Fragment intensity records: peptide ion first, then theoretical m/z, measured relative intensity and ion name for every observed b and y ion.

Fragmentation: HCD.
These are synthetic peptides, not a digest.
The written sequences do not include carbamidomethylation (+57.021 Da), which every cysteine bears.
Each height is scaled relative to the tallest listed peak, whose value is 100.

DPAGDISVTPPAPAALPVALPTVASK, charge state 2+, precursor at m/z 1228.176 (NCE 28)
284.124	3% <b3>
305.182	4% <y3>
341.146	17% <b4>
456.173	18% <b5>
569.257	29% <b6>
602.351	31% <y6>
656.289	14% <b7>
715.435	4% <y7>
755.357	17% <b8>
800.477	40% <y17++>
851.001	4% <y18++>
856.405	64% <b9>
982.593	27% <y10>
1095.677	6% <y11>
1121.547	5% <b12>
1334.804	15% <y14>
1502.894	7% <y16>
1599.947	100% <y17>
1700.995	19% <y18>

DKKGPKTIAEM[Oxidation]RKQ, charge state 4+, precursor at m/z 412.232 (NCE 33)
147.076	83% <y1>
216.140	9% <y3++>
244.129	28% <b2>
263.653	4% <b5++>
275.171	24% <y2>
289.658	46% <y4++>
297.829	2% <y7+++>
313.859	3% <b9+++>
327.700	75% <b6++>
331.511	4% <y8+++>
356.873	5% <b10+++>
372.224	18% <b3>
378.224	24% <b7++>
389.697	100% <y6++>
406.561	12% <y10+++>
425.568	34% <y11+++>
429.246	24% <b4>
431.272	17% <y3>
434.766	33% <b8++>
446.239	71% <y7++>
457.919	7% <b12+++>
468.266	72% <y12+++>
470.285	36% <b9++>
496.763	76% <y8++>
500.617	19% <b13+++>
510.964	12% <y13+++>
526.298	15% <b5>
534.806	24% <b10++>
560.811	16% <y9++>
578.308	20% <y4>
608.324	6% <b11++>
609.337	11% <y10++>
637.848	31% <y11++>
654.393	17% <b6>
701.895	5% <y12++>
707.350	18% <y5>
755.441	5% <b7>
778.388	46% <y6>
891.472	3% <y7>
992.519	2% <y8>

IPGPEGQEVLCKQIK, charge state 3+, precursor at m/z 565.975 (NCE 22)
147.113	8% <y1>
211.144	24% <b2>
260.197	2% <y2>
268.166	5% <b3>
338.694	3% <y5++>
388.255	2% <y3>
395.236	8% <y6++>
444.770	23% <y7++>
494.261	2% <b5>
509.292	2% <y8++>
516.350	3% <y4>
573.321	1% <y9++>
601.832	8% <y10++>
654.834	1% <b12++>
666.353	4% <y11++>
676.381	11% <y5>
679.341	2% <b7>
714.879	16% <y12++>
718.864	5% <b13++>
743.390	100% <y13++>
775.406	6% <b14++>
789.465	11% <y6>
791.917	87% <y14++>
808.384	12% <b8>
888.534	2% <y7>
907.452	7% <b9>
1017.576	1% <y8>
1020.536	2% <b10>
1180.567	1% <b11>